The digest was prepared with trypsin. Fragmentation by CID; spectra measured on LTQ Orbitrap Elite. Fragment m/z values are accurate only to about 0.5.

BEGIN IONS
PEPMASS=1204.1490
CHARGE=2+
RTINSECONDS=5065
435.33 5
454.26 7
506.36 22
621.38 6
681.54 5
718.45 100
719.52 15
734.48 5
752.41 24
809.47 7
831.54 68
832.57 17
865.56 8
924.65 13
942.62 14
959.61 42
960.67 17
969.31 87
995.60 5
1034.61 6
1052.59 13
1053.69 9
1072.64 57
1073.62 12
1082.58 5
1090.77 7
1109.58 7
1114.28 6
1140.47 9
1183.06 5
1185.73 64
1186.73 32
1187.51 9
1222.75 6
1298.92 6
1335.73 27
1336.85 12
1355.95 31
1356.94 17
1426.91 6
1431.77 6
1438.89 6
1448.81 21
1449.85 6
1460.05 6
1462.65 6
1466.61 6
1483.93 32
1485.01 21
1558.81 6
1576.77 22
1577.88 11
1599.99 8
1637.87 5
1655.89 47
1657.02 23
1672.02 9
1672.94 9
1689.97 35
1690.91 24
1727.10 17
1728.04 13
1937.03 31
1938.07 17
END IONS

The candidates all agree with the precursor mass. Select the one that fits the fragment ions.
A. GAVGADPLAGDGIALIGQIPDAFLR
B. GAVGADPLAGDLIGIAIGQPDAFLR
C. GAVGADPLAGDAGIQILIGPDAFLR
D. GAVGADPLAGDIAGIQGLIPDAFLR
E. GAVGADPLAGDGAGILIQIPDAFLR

GAVGADPLAGDGAGILIQIPDAFLR, labeled E. The b and y ion matches total 21 for A, 16 for B, 20 for C, 18 for D and 29 for E.

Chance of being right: 99%
Marked peaks: {"y6+": 718.45, "y19++": 969.31, "y7+": 831.54, "y10+": 1185.73, "y9+": 1072.64, "y16+": 1655.89, "y8+": 959.61, "b19+": 1689.97, "y10+ isotope": 1186.73, "y14+": 1483.93, "y12+": 1355.95, "y19+": 1937.03, "b16+": 1335.73, "b9+": 752.41, "b19+ isotope": 1690.91, "y16+ isotope": 1657.02, "b18+": 1576.77, "y4+": 506.36, "b17+": 1448.81, "y14+ isotope": 1485.01, "y8+ isotope": 960.67, "y17+": 1727.10, "y12+ isotope": 1356.94, "y7+ isotope": 832.57, "y19+ isotope": 1938.07, "y6+ isotope": 719.52, "y8-NH3+": 942.62, "b13+": 1052.59, "b11+": 924.65, "y17+ isotope": 1728.04, "y9+ isotope": 1073.62, "b16+ isotope": 1336.85, "b18+ isotope": 1577.88, "b13+ isotope": 1053.69, "y23++": 1140.47, "b19-H2O+": 1672.02, "b14+": 1109.58, "y22++": 1090.77, "b6-NH3+": 454.26, "b10+": 809.47, "b18-H2O+": 1558.81, "y13+": 1426.91, "y11+": 1298.92, "b15+": 1222.75, "b17-NH3+": 1431.77, "b13-H2O+": 1034.61, "b17+ isotope": 1449.85, "y5+": 621.38, "b8+": 681.54, "b9-H2O+": 734.48, "y3+": 435.33, "y16-H2O+": 1637.87}